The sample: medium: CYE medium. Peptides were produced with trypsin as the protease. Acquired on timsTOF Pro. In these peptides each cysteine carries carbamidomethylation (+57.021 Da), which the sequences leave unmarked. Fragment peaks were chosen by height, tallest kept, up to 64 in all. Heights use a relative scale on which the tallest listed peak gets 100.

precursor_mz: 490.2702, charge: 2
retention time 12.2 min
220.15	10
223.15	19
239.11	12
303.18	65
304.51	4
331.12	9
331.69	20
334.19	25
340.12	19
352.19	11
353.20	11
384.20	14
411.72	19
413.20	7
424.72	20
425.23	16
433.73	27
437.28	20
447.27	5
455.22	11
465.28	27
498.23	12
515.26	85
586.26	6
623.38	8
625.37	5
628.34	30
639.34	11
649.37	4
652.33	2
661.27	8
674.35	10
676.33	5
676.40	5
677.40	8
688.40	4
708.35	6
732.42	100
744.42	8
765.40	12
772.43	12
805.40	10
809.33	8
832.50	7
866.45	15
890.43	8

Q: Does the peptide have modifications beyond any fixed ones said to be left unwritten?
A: No reportable modification.

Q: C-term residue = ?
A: Arginine, written R.

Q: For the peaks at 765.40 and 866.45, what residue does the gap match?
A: The match is threonine (T): gap 101.05, residue mass 101.05.

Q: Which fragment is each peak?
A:
- 303.18: y2 +QR
- 515.26: y4 +PD
- 628.34: y5 +L
- 765.40: y6 +H
- 866.45: y7 +T
- 433.73: y7^2
- 352.19: b3 +ITH
- 465.28: b4 +L
- 498.23: y4-17
- 424.72: y7-18^2
- 334.19: b3-18
- 447.27: b4-18

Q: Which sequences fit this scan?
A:
* ITHLPDQR, 99%

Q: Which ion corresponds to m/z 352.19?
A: Peak at m/z 352.19, assigned b3: the first 3 residues (ITH), charge 1+.